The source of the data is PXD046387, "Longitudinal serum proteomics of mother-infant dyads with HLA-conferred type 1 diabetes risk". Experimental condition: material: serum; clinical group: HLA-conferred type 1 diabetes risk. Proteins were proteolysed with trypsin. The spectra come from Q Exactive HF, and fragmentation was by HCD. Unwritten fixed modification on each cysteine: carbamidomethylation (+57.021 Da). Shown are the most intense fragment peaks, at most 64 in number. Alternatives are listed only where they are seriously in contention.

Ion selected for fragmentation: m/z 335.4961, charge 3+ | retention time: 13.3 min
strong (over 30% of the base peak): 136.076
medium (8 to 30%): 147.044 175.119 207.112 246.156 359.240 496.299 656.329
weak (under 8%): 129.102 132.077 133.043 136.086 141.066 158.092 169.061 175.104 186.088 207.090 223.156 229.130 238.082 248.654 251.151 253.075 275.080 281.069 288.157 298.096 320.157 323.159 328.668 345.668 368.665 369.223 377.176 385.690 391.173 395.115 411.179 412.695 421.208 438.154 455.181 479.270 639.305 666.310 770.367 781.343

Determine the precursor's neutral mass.
1003.466 Da, obtained as 3 × (m/z − 1.00728).

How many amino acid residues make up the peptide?
Residues: 8.

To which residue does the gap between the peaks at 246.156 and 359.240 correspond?
Subtraction gives 113.084, which matches the residue mass of leucine or isoleucine (L/I) (113.084).

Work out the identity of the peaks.
| m/z | ion |
|---|---|
| 136.08 | imm. Y |
| 359.24 | y3 |
| 496.30 | y4 |
| 246.16 | y2 |
| 175.12 | y1 |
| 656.33 | y5 |
| 207.11 | a2 |
| 248.65 | y4^2+ |
| 133.04 | imm. C(cam) |
| 186.09 | internal AN |
| 158.09 | y1-NH3 |
| 298.10 | internal CH |
| 328.67 | y5^2+ |
| 251.15 | internal HL |
| 223.16 | internal HL-CO |
| 385.69 | y6^2+ |
| 421.21 | y7^2+ |
| 229.13 | y2-NH3 |
| 320.16 | y5-NH3^2+ |
| 770.37 | y6 |
| 479.27 | y4-NH3 |
| 411.18 | internal CHL |
| 412.70 | y7-NH3^2+ |
| 377.18 | y6-NH3^2+ |
| 275.08 | internal NC |
| 639.31 | y5-NH3 |

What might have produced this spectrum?
YANCHLAR
Confidence: very strong
Other contenders: none